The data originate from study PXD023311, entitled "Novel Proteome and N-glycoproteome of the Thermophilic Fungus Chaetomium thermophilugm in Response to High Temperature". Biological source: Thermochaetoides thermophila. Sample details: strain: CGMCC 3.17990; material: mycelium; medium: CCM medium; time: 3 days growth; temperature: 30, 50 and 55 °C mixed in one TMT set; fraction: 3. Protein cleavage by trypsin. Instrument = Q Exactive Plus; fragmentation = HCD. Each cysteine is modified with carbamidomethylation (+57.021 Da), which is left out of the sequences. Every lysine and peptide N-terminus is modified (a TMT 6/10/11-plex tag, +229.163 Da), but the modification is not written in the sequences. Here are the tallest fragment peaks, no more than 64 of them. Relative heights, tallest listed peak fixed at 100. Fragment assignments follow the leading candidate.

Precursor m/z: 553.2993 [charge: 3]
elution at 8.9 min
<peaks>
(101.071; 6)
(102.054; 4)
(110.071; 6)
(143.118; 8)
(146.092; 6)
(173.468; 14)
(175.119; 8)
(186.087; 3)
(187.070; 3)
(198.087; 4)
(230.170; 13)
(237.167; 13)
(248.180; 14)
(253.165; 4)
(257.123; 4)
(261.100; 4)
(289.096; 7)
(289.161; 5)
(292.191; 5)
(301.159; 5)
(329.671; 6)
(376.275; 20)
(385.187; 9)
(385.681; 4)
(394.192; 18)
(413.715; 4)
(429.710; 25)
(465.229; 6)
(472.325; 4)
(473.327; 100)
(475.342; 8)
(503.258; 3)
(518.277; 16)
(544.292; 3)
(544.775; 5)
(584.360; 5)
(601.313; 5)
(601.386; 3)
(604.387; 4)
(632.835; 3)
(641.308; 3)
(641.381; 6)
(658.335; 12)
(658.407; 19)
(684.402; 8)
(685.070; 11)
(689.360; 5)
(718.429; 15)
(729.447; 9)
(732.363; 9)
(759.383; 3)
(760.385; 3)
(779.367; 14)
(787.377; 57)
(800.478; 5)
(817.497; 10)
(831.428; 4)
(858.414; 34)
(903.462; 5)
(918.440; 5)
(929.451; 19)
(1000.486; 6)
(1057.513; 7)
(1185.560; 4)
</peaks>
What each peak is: 376.275: y1 +K, 473.327: y2 +P, 237.167: y2 2+, 601.386: y3 +Q, 658.407: y4 +G, 729.447: y5 +A, 800.478: y6 +A, 544.292: b3 +AEN, 601.313: b4 +G, 658.335: b5 +G, 787.377: b6 +E, 858.414: b7 +A, 929.451: b8 +A, 1000.486: b9 +A, 1057.513: b10 +G, 1185.560: b11 +Q, 584.360: y3-NH3, 641.381: y4-NH3, 641.308: b5-NH3, 759.383: a6, 186.087: int. GQ, 187.070: int. GE, 257.123: int. AGQ, 101.071: immonium Q, 102.054: immonium E, 230.170: intact tag
First choice: AENGGEAAAGQPK (0.99)
Mods: only the fixed ones; Formula: C64[13C]8H118N18[15N]2O24; Calculated mass: 1656.8837 Da; Error: -4.6 ppm; Explained intensity: 55%; Bonds covered: 10 of 12; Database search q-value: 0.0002; Protein: NEDD8-conjugating enzyme UBC12 (CTHT_0051670, G0SDG2); Location: 14-26; Taxon: Chaetomium thermophilum; Stretches of unproven order: A1-N3